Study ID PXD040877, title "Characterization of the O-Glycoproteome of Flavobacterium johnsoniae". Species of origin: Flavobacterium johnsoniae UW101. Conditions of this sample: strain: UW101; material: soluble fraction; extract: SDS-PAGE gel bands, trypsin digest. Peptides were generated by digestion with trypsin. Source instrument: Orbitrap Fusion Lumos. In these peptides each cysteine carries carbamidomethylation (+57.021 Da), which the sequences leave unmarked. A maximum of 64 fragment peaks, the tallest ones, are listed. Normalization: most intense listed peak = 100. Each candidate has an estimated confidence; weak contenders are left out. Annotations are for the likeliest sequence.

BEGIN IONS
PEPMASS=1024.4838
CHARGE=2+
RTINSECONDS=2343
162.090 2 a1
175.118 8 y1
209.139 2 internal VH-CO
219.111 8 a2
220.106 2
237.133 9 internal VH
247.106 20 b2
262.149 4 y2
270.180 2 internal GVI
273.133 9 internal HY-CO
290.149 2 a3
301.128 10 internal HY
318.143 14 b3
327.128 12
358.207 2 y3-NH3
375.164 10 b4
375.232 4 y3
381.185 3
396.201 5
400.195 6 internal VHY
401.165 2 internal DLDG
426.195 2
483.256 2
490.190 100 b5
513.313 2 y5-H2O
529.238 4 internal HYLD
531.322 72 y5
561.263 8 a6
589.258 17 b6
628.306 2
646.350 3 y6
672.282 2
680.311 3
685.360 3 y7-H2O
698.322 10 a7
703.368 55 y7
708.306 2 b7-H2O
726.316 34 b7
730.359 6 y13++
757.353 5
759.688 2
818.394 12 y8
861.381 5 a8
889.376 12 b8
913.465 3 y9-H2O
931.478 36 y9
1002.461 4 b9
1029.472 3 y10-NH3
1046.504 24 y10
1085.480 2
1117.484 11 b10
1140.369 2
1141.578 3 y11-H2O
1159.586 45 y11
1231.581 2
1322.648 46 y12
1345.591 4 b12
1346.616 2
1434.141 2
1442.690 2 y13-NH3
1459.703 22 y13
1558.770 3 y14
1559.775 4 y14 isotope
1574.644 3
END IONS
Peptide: (+26.02)-YGAGDVHYLDLDGDGVISR
Certainty: probable
Runners-up: -
Monoisotopic mass: 2046.9647 Da
Error: -5.7 ppm
Matched intensity: 93%
From protein: SusC-like TonB-dependent receptor (Fjoh_4814, A5FAF5)
Position in protein: 888-906
Protein's organism: Flavobacterium johnsoniae